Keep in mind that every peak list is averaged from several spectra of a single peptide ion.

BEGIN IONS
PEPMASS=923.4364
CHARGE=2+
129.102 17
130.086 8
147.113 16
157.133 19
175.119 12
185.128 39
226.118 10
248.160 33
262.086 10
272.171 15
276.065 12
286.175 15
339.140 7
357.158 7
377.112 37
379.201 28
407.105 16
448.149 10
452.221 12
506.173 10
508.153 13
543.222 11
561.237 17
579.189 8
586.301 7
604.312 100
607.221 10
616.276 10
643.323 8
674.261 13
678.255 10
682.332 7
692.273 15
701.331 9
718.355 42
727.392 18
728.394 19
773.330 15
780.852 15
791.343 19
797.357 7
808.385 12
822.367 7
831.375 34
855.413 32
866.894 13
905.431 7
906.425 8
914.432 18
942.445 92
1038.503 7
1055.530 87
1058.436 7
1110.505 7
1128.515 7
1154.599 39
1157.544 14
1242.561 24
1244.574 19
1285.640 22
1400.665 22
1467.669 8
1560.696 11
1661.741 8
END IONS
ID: LATC[Carbamidomethyl]DMVISHNPQMTK (0.99)
Bonds covered: 14 of 15; Protein: Beta-1,6-galactofuranosyltransferase WbbI (wbbI, P37749); Species: Escherichia coli; Order taken from the database: P12-Q13
Ion assignments: y1-H2O = 129.102, y1-NH3 = 130.086, y1 = 147.113, a2 = 157.133, b2 = 185.128, int PQ = 226.118, y2 = 248.160, int TC[Carbamidomethyl] = 262.086, int C[Carbamidomethyl]D = 276.065, b3 = 286.175, int SHN = 339.140, int PQM = 357.158, int TC[Carbamidomethyl]D = 377.112, y3 = 379.201, int C[Carbamidomethyl]DM = 407.105, int ATC[Carbamidomethyl]D = 448.149, int ISHN = 452.221, int C[Carbamidomethyl]DMV = 506.173, int TC[Carbamidomethyl]DM = 508.153, b5-H2O = 543.222, b5 = 561.237, y5-H2O = 586.301, y5 = 604.312, y11++ = 643.323, b6-H2O = 674.261, b6 = 692.273, y6-NH3 = 701.331, y6 = 718.355, b7-H2O = 773.330, y13++ = 780.852, b7 = 791.343, y14-H2O++ = 822.367, y14++ = 831.375, y7 = 855.413, y15++ = 866.894, prec-H2O++ = 914.432, y8 = 942.445, y9-NH3 = 1038.503, y9 = 1055.530, b10-H2O = 1110.505, b10 = 1128.515, y10 = 1154.599, b11 = 1242.561, y11 = 1285.640, y12 = 1400.665, b13 = 1467.669, y13 = 1560.696, y14 = 1661.741

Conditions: Source organism: Escherichia coli. The peptide ions were fragmented by HCD.